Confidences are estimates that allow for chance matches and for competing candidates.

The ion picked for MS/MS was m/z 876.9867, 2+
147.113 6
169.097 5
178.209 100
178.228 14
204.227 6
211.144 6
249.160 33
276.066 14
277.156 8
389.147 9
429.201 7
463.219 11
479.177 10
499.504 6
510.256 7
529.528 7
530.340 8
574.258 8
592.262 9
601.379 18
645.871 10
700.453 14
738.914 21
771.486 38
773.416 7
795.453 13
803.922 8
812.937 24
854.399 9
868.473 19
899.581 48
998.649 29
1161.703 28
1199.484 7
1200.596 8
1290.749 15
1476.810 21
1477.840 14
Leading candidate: YLGEEYVKAVANLRK 99%
Modifications: none; Chemical formula: C80H129N21O23; Calculated monoisotopic mass: 1751.9570 Da; Cleavages seen: 11 of 14; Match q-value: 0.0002; Measured neutral mass: 1751.959 Da
Ion assignments: y1+ = 147.11; a2+ = 249.16; b2+ = 277.16; LGEE internal = 429.20; b4+ = 463.22; GEEY internal = 479.18; y4+ = 530.34; b5-H2O+ = 574.26; b5+ = 592.26; y5+ = 601.38; y11++ = 645.87; y6+ = 700.45; y13++ = 738.91; y7+ = 771.49; y14++ = 795.45; b14++ = 803.92; b7+ = 854.40; precursor-NH3++ = 868.47; y8+ = 899.58; y9+ = 998.65; y10+ = 1161.70; y11+ = 1290.75; y13+ = 1476.81

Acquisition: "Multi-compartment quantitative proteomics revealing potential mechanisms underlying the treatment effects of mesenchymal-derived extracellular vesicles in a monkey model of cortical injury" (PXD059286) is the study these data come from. The sample analysed here came from Macaca mulatta. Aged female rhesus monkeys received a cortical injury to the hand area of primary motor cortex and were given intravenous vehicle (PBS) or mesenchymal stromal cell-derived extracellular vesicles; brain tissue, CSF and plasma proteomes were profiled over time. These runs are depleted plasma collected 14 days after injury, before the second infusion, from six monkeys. The sample: material: depleted plasma; health: cortical injury of primary motor cortex; time: 14 days after injury (before second infusion). Proteins were proteolysed with trypsin. Mass spectrometer Orbitrap Fusion Lumos, fragmentation HCD.